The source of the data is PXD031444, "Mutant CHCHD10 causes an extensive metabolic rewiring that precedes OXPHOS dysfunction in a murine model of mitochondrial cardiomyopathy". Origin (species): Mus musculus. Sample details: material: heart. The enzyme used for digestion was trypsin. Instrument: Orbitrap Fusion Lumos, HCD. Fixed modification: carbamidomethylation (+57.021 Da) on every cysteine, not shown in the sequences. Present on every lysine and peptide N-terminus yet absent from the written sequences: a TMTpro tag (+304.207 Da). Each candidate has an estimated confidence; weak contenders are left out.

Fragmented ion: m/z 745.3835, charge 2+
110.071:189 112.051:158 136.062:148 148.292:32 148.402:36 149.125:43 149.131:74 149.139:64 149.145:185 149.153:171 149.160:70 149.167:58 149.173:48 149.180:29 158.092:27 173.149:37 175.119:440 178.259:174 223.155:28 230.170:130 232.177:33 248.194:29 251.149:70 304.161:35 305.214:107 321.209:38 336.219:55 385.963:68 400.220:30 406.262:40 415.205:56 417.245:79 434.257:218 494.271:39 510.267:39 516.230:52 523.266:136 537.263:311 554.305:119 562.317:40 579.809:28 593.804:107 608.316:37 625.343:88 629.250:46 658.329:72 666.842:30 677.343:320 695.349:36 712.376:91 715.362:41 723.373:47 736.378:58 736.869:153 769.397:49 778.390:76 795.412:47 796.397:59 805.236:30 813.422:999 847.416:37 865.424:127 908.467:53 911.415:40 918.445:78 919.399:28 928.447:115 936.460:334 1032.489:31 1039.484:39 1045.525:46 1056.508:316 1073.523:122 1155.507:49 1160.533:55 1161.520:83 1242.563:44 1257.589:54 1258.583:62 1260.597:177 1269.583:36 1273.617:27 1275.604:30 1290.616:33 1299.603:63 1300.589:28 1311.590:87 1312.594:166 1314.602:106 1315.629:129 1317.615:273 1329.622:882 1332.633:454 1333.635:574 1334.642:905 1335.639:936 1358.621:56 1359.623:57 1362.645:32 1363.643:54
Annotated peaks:
* 110.071 = imm(H)
* 158.092 = y1-NH3+
* 175.119 = y1+
* 304.161 = y2+
* 305.214 = cleaved tag
* 400.220 = y3-NH3+
* 406.262 = a1+
* 417.245 = y3+
* 434.257 = b1+
* 537.263 = b7++
* 554.305 = y4+
* 562.317 = b2+
* 593.804 = b8++
* 608.316 = y5-NH3+
* 625.343 = y5+
* 658.329 = b9++
* 677.343 = b3+
* 695.349 = y6-NH3+
* 712.376 = y6+
* 736.378 = parent-H2O++
* 736.869 = parent-NH3++
* 778.390 = b4+
* 795.412 = y7-H2O+
* 796.397 = y7-NH3+
* 813.422 = y7+
* 847.416 = b5-H2O+
* 865.424 = b5+
* 908.467 = a6+
* 911.415 = y8-NH3+
* 918.445 = b6-H2O+
* 928.447 = y8+
* 936.460 = b6+
* 1039.484 = y9-NH3+
* 1045.525 = a7+
* 1056.508 = y9+
* 1073.523 = b7+
Proposed sequence: EQDTSAHLER (prob. 99%)
Modifications: only the fixed ones
Theoretical neutral mass: 1488.7493 Da
Cleavages seen: 9 of 9
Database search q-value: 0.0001
Precursor neutral mass: 1488.752 Da